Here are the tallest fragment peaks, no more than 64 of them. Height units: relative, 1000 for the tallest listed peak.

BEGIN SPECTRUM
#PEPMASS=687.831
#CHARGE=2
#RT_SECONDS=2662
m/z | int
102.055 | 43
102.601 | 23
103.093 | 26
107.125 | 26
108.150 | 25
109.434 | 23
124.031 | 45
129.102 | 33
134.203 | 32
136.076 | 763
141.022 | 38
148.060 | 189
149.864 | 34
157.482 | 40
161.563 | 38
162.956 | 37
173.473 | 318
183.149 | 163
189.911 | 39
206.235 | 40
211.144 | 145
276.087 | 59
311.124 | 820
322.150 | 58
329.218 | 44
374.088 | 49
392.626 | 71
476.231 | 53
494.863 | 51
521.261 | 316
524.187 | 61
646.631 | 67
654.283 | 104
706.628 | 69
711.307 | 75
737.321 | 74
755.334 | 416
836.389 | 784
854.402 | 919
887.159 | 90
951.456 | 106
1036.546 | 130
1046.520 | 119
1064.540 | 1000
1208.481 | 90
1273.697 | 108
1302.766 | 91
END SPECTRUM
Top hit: SGDGVTHTVPIYE (high, 99%)
Modifications: none; Elemental formula: C60H91N15O22; Calculated monoisotopic mass: 1373.6463 Da; Backbone bonds with an ion: 6 of 12; Precursor neutral mass: 1373.647 Da; Stretches of unproven order: S1-H7
Explained peaks:
- b11, 1064.54
- b9, 854.40
- y2, 311.12
- b9-H2O, 836.39
- imm. Y, 136.08
- b8, 755.33
- y4, 521.26
- y1, 148.06
- int PI-CO, 183.15
- int PI, 211.14
- a11, 1036.55
- b11-H2O, 1046.52
- b10, 951.46
- b7, 654.28
- b8-H2O, 737.32
- b10 2+, 476.23
- imm. E, 102.06

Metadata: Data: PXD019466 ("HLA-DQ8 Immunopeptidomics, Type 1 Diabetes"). The origin of the sample is Homo sapiens. Peptides presented by HLA-DQ8 were immunopurified from one EBV-transformed B lymphoblastoid cell line to identify linear, spliced and modified peptides. The design is a single sample split into HPLC fractions, with no comparison between conditions. Recorded for this sample: material: B lymphoblastoid cells (EBV-transformed), HLA-DQ8 immunopurified peptides; extract: anti-HLA-DQ immunoaffinity, acid elution. The workflow contained no protease digestion step. Spectra were acquired on Orbitrap Fusion.